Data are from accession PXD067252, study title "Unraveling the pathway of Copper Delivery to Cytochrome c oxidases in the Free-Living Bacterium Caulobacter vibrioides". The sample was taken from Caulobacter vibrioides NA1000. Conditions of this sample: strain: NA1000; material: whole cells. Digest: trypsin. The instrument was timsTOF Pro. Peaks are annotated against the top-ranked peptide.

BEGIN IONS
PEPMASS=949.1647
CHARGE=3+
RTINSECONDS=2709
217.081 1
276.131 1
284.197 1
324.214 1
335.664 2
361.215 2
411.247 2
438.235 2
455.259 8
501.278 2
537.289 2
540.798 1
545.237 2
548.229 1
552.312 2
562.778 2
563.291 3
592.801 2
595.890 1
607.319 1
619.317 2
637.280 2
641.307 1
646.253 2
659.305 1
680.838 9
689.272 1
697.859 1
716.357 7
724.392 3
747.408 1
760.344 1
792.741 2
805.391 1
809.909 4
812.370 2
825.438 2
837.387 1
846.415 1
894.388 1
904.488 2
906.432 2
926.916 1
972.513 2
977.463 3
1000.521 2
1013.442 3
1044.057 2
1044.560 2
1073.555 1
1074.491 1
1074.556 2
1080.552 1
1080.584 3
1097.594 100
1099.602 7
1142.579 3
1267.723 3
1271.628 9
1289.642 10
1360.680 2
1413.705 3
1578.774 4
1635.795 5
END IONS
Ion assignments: y_3+ +VSR (361.22), y_7+ (747.41), y_11+ (1097.59), y_13+ +GL (1267.72), b_3+ +VLA (284.20), b_5+ +GN (455.26), b_6+ +P (552.31), b_8+ +AT (724.39), b_9+ +T (825.44), b_10+ +F (972.51), b_11+ +T (1073.56), b_13+ +SE (1289.64), b_14+ +A (1360.68), b_16+ +AF (1578.77), b_17+ +G (1635.80), y_11-NH3+ (1080.58), y_11-NH3++ (540.80), b_5-NH3+ (438.24), b_12-H2O+ (1142.58), b_13-H2O+ (1271.63), b_15-H2O+ (1413.71), int SE (217.08), int AFG (276.13), b_11+ iso1 (1074.56)
Possible identities:
1. VLAGNPATTFTSEAAFGLPPGVTVADVSR, 0.99
Chemical formula: C127H201N33O41; Theoretical neutral mass: 2844.4658 Da; Matched intensity: 66%; Backbone bonds with an ion: 14 of 28; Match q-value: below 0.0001; Neutral mass: 2844.472 Da; Order not shown by the fragments: V1-A3, G4-N5, A7-T8, S12-E13, A15-F16, P19-V22, T23-D26, V27-R29